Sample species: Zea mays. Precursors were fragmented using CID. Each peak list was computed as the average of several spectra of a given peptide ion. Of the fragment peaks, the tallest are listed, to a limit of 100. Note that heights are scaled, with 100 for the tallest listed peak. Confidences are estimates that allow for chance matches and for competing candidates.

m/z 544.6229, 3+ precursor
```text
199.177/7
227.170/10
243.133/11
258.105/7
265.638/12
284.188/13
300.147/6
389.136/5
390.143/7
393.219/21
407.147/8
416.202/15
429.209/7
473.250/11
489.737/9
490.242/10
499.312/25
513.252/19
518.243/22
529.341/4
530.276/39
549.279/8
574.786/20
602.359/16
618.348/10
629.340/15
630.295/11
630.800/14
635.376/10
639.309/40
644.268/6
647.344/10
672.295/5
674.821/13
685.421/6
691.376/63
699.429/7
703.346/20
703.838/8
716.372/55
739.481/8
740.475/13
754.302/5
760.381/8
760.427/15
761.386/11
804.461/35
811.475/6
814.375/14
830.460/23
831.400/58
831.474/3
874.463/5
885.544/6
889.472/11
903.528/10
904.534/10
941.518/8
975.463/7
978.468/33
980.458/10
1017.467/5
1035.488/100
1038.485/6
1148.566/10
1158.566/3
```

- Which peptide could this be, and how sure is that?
  LLGAELGFDSVHFAR
ID confidence: 0.99
Other possibilities: none in contention

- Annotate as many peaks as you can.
  199.177: a2 | 227.170: b2 | 243.133: internal EL | 258.105: internal GAE | 265.638: y4(2+) | 284.188: b3 | 300.147: internal ELG | 393.219: y3 | 407.147: internal GFDS | 416.202: y7(2+) | 489.737: y8(2+) | 490.242: y8(2+)+i | 513.252: y4-NH3 | 518.243: y9(2+) | 530.276: y4 | 574.786: y10(2+) | 629.340: y5 | 630.295: y11-H2O(2+) | 630.800: y11-NH3(2+) | 639.309: y11(2+) | 674.821: y12(2+) | 703.346: y13(2+) | 703.838: y13(2+)+i | 716.372: y6 | 814.375: y7-NH3 | 831.400: y7 | 978.468: y8 | 1017.467: y9-H2O | 1035.488: y9 | 1148.566: y10

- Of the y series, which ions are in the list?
  y3, y4, y5, y6, y7, y8, y9, y10, y11, y12 and y13.

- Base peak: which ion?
  Identity of m/z 1035.488: y9 - the last 9 residues (GFDSVHFAR), charge 1+.

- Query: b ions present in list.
  b2 and b3.

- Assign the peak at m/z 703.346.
  m/z 703.346 is due to y13(2+), that is, the last 13 residues (GAELGFDSVHFAR), charge 2+.